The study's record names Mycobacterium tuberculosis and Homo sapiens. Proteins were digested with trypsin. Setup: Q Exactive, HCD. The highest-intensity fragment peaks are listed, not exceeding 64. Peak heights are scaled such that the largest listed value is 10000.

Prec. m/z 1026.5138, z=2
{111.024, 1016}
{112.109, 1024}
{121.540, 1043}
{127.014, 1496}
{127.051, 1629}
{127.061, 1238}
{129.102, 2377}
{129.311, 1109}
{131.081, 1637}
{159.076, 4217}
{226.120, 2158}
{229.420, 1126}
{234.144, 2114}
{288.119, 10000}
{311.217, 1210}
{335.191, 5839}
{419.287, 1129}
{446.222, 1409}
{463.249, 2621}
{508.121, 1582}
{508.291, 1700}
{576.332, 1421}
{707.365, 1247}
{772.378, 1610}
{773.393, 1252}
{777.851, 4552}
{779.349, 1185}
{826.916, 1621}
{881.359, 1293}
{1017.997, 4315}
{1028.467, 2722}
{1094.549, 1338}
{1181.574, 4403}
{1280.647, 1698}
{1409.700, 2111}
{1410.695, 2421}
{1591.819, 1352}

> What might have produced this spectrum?
SAELNKEVSTNTAMIQTSK (near certain)

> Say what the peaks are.
129.102: y1-H2O
131.081: a2
159.076: b2
234.144: y2
288.119: b3
335.191: y3
446.222: y4-NH3
463.249: y4
576.332: y5
707.365: y6
772.378: b7
1017.997: precursor-NH3 2+
1094.549: y10
1181.574: y11
1280.647: y12
1409.700: y13
1410.695: y13 iso1